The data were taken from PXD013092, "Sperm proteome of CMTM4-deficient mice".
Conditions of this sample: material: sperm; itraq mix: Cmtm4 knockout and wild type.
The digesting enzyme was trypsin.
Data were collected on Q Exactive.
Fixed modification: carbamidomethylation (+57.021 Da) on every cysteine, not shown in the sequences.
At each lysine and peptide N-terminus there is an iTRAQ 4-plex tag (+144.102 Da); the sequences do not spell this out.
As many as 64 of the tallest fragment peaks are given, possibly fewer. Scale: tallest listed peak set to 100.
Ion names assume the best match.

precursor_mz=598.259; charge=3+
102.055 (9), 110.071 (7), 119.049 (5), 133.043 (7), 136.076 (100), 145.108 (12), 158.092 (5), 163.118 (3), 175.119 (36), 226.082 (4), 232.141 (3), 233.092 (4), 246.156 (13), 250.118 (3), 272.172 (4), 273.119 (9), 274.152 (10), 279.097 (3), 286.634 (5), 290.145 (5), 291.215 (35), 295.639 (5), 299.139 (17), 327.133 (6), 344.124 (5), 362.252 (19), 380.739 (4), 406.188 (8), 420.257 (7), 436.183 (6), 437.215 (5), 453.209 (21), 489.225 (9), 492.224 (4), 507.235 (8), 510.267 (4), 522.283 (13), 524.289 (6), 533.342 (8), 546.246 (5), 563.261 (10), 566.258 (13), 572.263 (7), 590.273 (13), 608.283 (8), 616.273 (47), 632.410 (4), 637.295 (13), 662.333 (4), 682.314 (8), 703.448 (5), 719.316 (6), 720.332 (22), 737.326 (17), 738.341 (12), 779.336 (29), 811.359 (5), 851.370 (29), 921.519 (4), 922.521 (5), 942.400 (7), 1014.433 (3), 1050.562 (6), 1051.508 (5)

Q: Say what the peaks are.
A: 175.119 y1 +R, 290.145 y2 +D, 453.209 y3 +Y, 616.273 y4 +Y, 779.336 y5 +Y, 942.400 y6 +Y, 246.156 b1 +T, 406.188 b2 +C, 507.235 b3 +T, 608.283 b4 +T, 737.326 b5 +E, 851.370 b6 +N, 1014.433 b7 +Y, 158.092 y1-NH3, 273.119 y2-NH3, 436.183 y3-NH3, 489.225 b3-H2O, 590.273 b4-H2O, 719.316 b5-H2O, 279.097 internal YD, 299.139 internal YY-CO, 327.133 internal YY, 102.055 imm(E), 133.043 imm(C(cam)), 136.076 imm(Y), 145.108 intact tag

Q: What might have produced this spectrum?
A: TCTTENYYYYDR
How sure: near certain